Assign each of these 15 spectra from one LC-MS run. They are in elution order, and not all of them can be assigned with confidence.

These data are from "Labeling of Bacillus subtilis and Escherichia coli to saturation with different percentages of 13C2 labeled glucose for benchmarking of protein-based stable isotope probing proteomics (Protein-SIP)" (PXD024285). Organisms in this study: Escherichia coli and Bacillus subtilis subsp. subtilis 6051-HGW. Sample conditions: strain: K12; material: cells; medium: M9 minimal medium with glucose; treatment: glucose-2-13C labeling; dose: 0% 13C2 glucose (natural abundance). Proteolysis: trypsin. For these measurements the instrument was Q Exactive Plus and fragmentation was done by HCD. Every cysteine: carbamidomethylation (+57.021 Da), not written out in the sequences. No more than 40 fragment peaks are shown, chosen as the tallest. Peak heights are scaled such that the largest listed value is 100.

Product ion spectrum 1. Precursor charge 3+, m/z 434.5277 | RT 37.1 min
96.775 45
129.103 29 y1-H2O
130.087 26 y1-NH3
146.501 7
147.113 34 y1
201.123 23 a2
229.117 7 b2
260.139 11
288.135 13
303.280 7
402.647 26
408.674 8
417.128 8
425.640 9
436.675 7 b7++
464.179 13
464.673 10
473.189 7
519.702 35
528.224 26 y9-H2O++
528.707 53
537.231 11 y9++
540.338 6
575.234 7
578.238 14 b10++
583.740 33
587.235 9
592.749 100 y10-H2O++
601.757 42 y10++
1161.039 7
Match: VEQEYGKPGEK with a calcium ion in place of two protons (+37.947 Da) (unlocalised)
Conf.: 40%
Not ruled out: none close

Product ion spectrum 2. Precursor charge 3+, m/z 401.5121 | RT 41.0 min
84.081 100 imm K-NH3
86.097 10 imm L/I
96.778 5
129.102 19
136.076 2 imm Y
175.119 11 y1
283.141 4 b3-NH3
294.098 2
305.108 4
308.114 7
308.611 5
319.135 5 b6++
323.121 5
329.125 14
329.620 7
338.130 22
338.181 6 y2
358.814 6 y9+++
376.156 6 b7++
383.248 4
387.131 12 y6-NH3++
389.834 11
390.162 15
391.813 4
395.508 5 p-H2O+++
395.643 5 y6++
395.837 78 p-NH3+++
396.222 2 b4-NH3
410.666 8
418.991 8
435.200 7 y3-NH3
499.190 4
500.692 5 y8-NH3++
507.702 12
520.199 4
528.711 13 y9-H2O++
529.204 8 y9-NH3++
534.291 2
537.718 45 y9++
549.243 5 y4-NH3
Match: KGNLDANNYR and a calcium ion in place of two protons (+37.947 Da), position not fixed by the fragments
Conf.: 90%
Not ruled out: none close
Source protein: 5-methyltetrahydropteroyltriglutamate--homocysteine methyltransferase (metE, Q8X8L5)

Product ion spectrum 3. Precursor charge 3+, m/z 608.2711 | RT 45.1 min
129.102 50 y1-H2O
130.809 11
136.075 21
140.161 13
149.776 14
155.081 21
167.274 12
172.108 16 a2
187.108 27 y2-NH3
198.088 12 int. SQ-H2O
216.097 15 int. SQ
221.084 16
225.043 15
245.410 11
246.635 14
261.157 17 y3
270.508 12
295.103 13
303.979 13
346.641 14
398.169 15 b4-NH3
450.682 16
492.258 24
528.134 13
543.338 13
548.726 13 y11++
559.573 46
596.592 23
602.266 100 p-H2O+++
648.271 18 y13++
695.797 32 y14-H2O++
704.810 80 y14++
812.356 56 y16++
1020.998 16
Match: QASQLAQSASDTAQHGGK plus a calcium ion in place of two protons (+37.947 Da), site not determined
Conf.: 40%
Not ruled out: none close

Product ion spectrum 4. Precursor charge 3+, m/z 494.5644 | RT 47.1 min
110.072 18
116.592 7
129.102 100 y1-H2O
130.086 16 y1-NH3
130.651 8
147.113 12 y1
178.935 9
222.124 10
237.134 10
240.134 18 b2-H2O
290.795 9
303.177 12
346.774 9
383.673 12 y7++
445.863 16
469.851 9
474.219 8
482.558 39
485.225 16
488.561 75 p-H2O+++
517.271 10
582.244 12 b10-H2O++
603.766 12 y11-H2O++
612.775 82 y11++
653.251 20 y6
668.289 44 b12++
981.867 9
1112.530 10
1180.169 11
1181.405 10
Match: EKTEEVIAENPGK + a calcium ion in place of two protons (+37.947 Da) (site open)
Conf.: 40%
Not ruled out: KETYVYSYDADK (10%)
Different peptides fit this precursor.

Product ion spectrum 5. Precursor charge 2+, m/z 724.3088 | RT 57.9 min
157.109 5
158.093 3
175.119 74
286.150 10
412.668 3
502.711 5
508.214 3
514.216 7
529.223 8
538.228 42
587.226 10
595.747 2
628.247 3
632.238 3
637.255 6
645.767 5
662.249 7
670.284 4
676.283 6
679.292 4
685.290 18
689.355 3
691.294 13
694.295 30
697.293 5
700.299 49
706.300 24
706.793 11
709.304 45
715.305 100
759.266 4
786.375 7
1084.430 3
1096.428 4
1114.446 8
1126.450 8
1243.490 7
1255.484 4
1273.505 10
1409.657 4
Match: unassigned

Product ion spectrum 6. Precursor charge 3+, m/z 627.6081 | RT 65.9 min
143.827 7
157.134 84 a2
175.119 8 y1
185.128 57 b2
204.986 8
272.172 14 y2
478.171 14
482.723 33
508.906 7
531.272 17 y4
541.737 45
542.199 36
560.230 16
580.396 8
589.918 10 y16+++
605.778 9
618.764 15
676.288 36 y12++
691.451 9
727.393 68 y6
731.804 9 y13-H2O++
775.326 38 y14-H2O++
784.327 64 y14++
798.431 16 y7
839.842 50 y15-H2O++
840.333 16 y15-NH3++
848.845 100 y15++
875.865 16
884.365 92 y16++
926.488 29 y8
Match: LAESEASNDQAPVQMPR plus a calcium ion in place of two protons (+37.947 Da), site not determined
Conf.: 90%
Not ruled out: none close
Source protein: Z-ring associated protein G (zapG, P0ADW5)

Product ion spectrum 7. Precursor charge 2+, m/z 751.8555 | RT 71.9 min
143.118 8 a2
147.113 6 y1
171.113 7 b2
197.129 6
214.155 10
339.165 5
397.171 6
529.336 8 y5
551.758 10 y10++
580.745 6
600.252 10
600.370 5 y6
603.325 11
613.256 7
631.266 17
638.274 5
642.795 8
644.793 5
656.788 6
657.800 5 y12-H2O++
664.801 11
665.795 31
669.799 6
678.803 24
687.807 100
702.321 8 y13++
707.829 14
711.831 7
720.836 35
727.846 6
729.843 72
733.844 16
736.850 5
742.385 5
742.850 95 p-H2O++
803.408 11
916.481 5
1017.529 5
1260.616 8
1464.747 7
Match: VATEFSETAPATLK plus a calcium ion in place of two protons (+37.947 Da), site not determined
Conf.: 40%
Not ruled out: none close

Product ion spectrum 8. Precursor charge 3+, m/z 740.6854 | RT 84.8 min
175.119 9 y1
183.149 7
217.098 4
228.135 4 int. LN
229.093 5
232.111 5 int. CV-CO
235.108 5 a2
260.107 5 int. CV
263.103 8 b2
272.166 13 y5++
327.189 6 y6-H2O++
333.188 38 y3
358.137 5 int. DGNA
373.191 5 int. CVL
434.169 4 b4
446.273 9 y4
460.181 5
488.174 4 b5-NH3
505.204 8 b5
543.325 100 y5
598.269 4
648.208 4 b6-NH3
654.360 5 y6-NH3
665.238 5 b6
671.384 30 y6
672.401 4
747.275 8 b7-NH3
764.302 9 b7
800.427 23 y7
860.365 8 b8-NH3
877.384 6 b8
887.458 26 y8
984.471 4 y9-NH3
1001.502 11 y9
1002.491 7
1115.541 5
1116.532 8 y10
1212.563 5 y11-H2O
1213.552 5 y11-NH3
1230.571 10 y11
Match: FDGNACVLLNN[Deamidated]NSEQPIGTR
Conf.: 45%
Not ruled out: FDGNACVLLN[Deamidated]NNSEQPIGTR (35%); FDGNACVLLNNN[Deamidated]SEQPIGTR (15%)
Positional isomers that this scan does not fully resolve.
Source protein: Large ribosomal subunit protein uL14 (rplN, P0ADY5)

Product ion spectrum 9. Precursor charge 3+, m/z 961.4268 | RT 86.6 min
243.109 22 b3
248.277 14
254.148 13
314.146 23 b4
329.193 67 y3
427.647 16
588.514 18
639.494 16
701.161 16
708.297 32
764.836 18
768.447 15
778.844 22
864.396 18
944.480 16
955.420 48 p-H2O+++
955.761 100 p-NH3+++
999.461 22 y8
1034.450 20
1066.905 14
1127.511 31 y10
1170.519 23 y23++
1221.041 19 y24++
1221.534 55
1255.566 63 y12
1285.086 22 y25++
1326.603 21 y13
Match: AGNAQTTGDLAGANYIAGAGAYTYNEPGR with a calcium ion in place of two protons (+37.947 Da) (unlocalised)
Conf.: 40%
Not ruled out: none close

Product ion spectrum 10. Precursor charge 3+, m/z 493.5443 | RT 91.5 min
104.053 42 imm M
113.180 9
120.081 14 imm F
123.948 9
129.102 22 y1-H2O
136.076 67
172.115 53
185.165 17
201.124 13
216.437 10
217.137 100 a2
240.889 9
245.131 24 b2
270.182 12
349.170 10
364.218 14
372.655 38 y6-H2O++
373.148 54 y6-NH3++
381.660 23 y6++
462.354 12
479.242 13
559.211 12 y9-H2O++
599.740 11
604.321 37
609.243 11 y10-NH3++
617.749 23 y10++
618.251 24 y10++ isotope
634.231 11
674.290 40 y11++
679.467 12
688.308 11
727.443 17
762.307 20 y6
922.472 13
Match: MLVEEDPGFFEK + a calcium ion in place of two protons (+37.947 Da) (site open)
Conf.: 30%
Not ruled out: none close

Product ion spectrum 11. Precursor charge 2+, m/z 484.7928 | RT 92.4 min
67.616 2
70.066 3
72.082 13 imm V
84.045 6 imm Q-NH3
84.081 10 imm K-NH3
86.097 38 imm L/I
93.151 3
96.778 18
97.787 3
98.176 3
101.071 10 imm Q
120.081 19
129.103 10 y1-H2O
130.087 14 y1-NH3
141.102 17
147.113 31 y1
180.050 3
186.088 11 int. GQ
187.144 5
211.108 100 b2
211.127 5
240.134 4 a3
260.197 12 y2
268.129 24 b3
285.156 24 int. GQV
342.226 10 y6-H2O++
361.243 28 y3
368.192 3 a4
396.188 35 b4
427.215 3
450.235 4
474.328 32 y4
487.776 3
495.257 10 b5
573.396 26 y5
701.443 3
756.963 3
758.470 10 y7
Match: IN[Ammonia-loss]GQVITIK
Conf.: 75%
Not ruled out: none close

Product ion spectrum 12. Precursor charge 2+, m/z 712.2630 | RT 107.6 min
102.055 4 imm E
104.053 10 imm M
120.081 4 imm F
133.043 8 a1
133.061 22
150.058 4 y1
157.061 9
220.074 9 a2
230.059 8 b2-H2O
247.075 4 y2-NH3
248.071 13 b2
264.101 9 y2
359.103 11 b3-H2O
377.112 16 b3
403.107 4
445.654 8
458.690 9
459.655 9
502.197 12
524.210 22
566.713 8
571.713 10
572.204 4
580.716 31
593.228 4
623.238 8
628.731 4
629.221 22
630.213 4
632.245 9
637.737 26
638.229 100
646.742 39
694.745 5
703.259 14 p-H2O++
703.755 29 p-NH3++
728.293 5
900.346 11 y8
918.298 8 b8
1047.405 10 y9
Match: CSEFGDAIIENM with a calcium ion in place of two protons (+37.947 Da); the site is not settled
Conf.: 90%
Not ruled out: none close
Source protein: Isocitrate dehydrogenase [NADP] (icd, P08200)

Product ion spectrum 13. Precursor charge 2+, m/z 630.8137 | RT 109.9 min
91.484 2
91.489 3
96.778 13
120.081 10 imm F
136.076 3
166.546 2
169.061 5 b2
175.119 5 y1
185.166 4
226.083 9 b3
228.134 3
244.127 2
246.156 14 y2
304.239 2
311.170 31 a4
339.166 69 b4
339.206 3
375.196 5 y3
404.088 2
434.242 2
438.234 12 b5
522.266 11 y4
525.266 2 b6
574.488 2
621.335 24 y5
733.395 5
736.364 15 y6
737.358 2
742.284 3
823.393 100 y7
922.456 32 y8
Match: AN[Ammonia-loss]GLVSDVFEAR
Conf.: 75%
Not ruled out: none close

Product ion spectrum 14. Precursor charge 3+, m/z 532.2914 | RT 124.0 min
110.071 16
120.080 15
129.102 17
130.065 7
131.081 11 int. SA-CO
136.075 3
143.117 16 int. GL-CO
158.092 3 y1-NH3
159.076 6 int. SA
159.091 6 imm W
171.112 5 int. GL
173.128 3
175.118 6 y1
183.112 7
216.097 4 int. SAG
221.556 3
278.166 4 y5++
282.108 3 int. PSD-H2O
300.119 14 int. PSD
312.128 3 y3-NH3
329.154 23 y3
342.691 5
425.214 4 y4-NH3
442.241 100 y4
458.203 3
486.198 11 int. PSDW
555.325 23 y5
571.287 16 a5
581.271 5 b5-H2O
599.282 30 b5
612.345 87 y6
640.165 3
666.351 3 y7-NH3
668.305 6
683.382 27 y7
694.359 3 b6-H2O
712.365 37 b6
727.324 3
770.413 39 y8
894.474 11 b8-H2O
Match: LPSDWLLSAGLIN[Ammonia-loss]GR
Conf.: 75%
Not ruled out: none close

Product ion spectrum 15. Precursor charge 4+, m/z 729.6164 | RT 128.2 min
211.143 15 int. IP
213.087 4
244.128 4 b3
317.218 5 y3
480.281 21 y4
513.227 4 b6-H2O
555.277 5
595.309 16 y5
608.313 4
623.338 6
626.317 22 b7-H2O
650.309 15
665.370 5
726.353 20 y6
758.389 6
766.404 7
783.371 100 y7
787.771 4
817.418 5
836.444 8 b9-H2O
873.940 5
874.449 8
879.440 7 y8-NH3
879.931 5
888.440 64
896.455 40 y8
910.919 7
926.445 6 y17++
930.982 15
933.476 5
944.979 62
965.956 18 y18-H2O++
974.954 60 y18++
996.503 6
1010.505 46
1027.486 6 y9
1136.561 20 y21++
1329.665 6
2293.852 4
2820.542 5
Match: AATEGTIPLIPGISTVSELMLGMDYGLK plus a calcium ion in place of two protons (+37.947 Da), site not determined
Conf.: 40%
Not ruled out: none close